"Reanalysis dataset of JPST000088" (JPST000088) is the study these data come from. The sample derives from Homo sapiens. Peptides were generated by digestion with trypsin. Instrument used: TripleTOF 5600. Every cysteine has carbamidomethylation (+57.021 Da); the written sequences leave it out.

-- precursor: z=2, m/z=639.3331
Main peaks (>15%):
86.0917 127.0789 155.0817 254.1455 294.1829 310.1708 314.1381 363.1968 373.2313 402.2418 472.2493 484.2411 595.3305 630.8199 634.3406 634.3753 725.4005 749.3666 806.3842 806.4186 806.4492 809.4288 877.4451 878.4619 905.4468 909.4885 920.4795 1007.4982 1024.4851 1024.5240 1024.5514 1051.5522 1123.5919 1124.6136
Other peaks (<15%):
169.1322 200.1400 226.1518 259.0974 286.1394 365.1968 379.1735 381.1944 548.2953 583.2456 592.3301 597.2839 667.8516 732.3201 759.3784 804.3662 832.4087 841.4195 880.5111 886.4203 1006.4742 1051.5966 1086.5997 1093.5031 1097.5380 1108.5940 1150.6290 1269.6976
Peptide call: GPVFAGDVSSSVR, near certain
Mods: none; Calculated monoisotopic mass: 1276.6412 Da; Share of listed intensity explained: 36%; From protein: Adhesion G protein-coupled receptor L2 (ADGRL2, O95490); Position in protein: 552-564; Organism: Homo sapiens; Precursor neutral mass: 1276.652 Da
Annotation: 877.4451 = y9, 1024.5240 = y10, 254.1455 = b3, 155.0817 = b2, 1123.5919 = y11, 806.3842 = y8, 472.2493 = b5, 749.3666 = y7, 634.3406 = y6, 1007.4982 = y10-NH3, 630.8199 = prec-NH3 2+, 226.1518 = a3, 1006.4742 = y10-H2O